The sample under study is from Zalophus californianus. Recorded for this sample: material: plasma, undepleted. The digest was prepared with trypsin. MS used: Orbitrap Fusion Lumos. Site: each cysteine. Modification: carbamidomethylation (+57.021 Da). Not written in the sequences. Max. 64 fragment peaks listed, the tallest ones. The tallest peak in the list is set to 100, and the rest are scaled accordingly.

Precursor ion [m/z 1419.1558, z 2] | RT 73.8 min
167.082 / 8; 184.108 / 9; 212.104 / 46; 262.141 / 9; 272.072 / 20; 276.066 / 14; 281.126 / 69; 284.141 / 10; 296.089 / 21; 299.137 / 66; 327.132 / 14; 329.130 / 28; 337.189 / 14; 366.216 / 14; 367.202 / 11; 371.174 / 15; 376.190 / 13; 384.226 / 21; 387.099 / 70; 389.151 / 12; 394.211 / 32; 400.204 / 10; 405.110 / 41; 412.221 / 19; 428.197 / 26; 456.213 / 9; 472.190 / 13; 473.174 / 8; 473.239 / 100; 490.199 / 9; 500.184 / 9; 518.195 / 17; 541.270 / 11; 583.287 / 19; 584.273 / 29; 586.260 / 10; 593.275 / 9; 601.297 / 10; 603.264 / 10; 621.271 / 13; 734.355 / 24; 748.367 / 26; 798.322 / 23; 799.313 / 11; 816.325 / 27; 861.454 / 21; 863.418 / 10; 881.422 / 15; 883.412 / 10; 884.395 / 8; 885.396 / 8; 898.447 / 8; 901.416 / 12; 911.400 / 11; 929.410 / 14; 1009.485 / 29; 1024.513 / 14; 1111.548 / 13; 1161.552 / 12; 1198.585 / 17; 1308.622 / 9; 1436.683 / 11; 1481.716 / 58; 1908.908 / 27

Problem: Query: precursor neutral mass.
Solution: Applying (m/z − 1.00728) × 2 yields 2836.297 Da.

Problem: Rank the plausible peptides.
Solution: ECDLPNSIPACVPWSSYLFQPNDK, probability 99%

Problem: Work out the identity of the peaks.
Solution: 184.108 [internal PN-CO]; 212.104 [internal PN]; 262.141 [y2]; 272.072 [b2-H2O]; 276.066 [internal CD]; 281.126 [internal PNS-H2O]; 284.141 [internal PW]; 299.137 [internal PNS]; 327.132 [internal PND]; 329.130 [internal PAC]; 371.174 [internal PWS]; 387.099 [b3-H2O]; 389.151 [internal CDL]; 405.110 [b3]; 412.221 [internal LPNS]; 428.197 [internal PACV]; 456.213 [y4-NH3]; 473.239 [y4]; 490.199 [a4]; 500.184 [b4-H2O]; 518.195 [b4]; 583.287 [y5-H2O]; 584.273 [y5-NH3]; 601.297 [y5]; 621.271 [internal PWSSY]; 734.355 [internal PWSSYL]; 748.367 [y6]; 816.325 [b7]; 861.454 [y7]; 901.416 [a8]; 911.400 [b8-H2O]; 929.410 [b8]; 1024.513 [y8]; 1111.548 [y9]; 1198.585 [y10]; 1481.716 [y12]; 1908.908 [y16]

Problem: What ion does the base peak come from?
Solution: m/z 473.239 is identified as y4, representing the last 4 residues (PNDK), charge 1+.

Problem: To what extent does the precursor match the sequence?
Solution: Against the calculated m/z of 1419.1491, the error is +4.7 ppm.

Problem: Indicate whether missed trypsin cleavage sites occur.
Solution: The peptide contains none.